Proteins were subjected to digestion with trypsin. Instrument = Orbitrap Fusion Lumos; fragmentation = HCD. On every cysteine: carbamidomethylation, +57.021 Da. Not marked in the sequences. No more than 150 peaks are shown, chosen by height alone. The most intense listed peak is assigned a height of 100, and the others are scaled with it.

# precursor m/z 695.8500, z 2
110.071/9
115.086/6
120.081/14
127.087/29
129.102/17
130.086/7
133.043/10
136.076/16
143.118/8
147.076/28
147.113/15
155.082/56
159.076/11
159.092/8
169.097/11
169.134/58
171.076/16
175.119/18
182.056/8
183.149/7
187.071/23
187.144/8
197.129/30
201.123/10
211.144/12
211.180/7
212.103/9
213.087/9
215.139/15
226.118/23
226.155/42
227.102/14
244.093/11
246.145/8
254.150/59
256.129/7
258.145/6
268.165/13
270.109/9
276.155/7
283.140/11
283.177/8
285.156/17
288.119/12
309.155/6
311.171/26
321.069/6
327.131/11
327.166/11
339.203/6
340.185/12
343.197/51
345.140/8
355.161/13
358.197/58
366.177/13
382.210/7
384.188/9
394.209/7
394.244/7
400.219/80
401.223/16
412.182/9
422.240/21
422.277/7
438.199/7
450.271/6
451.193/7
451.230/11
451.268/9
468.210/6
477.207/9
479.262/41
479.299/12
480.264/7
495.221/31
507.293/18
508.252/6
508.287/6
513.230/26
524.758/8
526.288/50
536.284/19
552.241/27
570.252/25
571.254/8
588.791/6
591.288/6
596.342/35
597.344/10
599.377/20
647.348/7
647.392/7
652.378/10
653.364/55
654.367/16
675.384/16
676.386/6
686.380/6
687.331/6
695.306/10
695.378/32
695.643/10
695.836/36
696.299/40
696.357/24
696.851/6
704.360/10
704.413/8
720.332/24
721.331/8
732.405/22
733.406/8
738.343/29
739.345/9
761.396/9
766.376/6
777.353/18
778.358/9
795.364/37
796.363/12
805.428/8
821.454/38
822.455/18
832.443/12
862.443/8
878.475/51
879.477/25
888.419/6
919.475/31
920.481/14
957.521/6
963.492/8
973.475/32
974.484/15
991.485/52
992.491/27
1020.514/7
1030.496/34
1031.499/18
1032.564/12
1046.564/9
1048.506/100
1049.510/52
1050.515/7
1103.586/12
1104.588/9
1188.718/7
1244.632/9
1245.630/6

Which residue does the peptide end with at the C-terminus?
Alanine, written A.

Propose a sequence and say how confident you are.
GETGPAGPAGPVGPVGA
How sure: 0.99
Alternatives: none

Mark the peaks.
[(127.087, "internal GP-CO"), (147.076, "y2"), (155.082, "internal GP"), (159.076, "a2"), (169.097, "internal PA"), (169.134, "internal PV-CO"), (187.071, "b2"), (197.129, "internal PV"), (226.118, "internal GPA"), (246.145, "y3"), (254.150, "internal GPV"), (256.129, "internal TGP"), (270.109, "b3-H2O"), (283.140, "internal GPAG"), (288.119, "b3"), (311.171, "internal GPVG"), (327.131, "b4-H2O"), (327.166, "internal TGPA"), (343.197, "y4"), (345.140, "b4"), (394.209, "internal PAGPA"), (400.219, "y5"), (401.223, "y5 M+1"), (422.240, "internal PAGPV"), (450.271, "internal PVGPV"), (451.230, "internal PAGPAG"), (479.262, "internal PAGPVG"), (480.264, "internal PAGPVG M+1"), (495.221, "b6-H2O"), (507.293, "internal PVGPVG"), (513.230, "b6"), (552.241, "b7-H2O"), (570.252, "b7"), (571.254, "b7 M+1"), (596.342, "y7"), (597.344, "y7 M+1"), (653.364, "y8"), (654.367, "y8 M+1"), (720.332, "b9-H2O"), (721.331, "b9-H2O M+1"), (738.343, "b9"), (739.345, "b9 M+1"), (777.353, "b10-H2O"), (778.358, "b10-H2O M+1"), (795.364, "b10"), (796.363, "b10 M+1"), (821.454, "y10"), (822.455, "y10 M+1"), (878.475, "y11"), (879.477, "y11 M+1"), (963.492, "a12"), (973.475, "b12-H2O"), (974.484, "b12-H2O M+1"), (991.485, "b12"), (992.491, "b12 M+1"), (1020.514, "a13"), (1030.496, "b13-H2O"), (1031.499, "b13-H2O M+1"), (1046.564, "y13"), (1048.506, "b13"), (1049.510, "b13 M+1"), (1050.515, "b13 M+2"), (1103.586, "y14"), (1104.588, "y14 M+1"), (1244.632, "b15"), (1245.630, "b15 M+1")]

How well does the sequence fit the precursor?
-2.4 ppm, based on a calculated m/z of 695.8517.

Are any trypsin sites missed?
There are none.